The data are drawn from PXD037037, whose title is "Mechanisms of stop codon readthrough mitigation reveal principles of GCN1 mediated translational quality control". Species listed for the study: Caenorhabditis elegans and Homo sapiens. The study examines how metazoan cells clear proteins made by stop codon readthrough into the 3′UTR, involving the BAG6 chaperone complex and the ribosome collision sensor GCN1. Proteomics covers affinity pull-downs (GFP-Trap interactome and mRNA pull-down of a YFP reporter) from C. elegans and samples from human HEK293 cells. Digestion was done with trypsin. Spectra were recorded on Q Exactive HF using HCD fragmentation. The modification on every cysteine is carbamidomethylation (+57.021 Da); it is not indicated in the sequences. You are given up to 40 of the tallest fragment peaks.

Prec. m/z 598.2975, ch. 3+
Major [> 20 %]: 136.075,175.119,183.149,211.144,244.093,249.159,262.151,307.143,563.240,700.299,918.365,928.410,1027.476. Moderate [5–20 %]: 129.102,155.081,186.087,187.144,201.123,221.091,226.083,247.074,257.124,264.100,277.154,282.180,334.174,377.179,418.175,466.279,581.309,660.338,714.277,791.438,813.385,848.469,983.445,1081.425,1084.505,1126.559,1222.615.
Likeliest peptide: PLAGQEAVVDLHADDSR
Confidence: very strong, 99%
Modifications: none | Monoisotopic mass: 1791.8751 Da | Precursor mass error: -2.5 ppm | Explained intensity: 44% | Bonds covered: 11 of 16 | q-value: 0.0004 | Protein: Apoptotic chromatin condensation inducer in the nucleus (ACIN1, Q9UKV3) | Residues: 880-896 | Taxon: Homo sapiens | Residues whose order the peaks leave open: P1-L2, G4-A7, A13-D14
Explained peaks: y1 175.12 | a2 183.15 | int GQ 186.09 | b2 211.14 | int AGQ 257.12 | y2 262.15 | b3 282.18 | y3 377.18 | y5 563.24 | y6 700.30 | y7 813.39 | y8 928.41 | y9 1027.48 | y10 1126.56